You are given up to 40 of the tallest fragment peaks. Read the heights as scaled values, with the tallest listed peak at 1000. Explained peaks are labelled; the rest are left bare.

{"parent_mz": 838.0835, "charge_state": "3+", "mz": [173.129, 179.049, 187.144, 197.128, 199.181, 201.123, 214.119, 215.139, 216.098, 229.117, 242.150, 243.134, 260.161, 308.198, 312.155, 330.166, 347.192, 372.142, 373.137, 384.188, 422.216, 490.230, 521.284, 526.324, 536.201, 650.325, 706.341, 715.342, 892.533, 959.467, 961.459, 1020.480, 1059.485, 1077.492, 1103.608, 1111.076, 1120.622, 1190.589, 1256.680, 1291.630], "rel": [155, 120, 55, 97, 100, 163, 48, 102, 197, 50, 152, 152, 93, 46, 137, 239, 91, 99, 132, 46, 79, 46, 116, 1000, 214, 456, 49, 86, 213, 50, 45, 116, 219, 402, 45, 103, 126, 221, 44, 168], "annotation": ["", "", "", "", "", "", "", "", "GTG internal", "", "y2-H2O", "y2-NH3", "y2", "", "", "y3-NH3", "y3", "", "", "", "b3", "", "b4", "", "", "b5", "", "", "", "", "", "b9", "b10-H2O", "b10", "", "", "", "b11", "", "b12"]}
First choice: [+43.0058]-QLHVEPDGTGLTC[+57.0215]SLSNSILSQL
Reliability: 40%
Observed mass: 2511.229 Da

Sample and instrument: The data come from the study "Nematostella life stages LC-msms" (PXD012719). Species: Nematostella vectensis. The protease used was trypsin. Mass spectrometer: Q Exactive. Fragments with a clear isotope pattern were recalculated as singly charged ions.